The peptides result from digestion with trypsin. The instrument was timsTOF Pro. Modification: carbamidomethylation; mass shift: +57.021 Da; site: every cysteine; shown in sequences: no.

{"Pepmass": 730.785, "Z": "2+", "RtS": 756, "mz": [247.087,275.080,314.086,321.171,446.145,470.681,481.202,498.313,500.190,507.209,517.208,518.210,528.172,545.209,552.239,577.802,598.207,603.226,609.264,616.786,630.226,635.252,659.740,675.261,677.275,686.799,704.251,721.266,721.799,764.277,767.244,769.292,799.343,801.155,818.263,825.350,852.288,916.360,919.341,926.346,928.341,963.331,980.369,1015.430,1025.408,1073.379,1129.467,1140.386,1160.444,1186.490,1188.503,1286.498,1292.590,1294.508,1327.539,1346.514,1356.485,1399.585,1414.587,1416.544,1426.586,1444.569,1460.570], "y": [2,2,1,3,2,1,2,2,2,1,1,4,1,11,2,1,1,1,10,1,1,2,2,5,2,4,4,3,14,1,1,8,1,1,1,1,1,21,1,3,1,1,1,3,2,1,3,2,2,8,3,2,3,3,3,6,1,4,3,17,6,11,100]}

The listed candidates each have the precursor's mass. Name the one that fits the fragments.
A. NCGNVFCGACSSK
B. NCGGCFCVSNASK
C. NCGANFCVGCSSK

A, namely NCGNVFCGACSSK.

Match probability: 99%
Annotated peaks: y3 321.171; y4 481.202; y5 552.239; y6 609.264; y7 769.292; y8 916.360; y9 1015.430; y10 1129.467; y11 1186.490; y12 1346.514; b2 275.080; b4 446.145; b5 545.209; b9 980.369; b10 1140.386; b3-H2O 314.086; b6-NH3 675.261; b9-NH3 963.331; a2 247.087; p 1460.570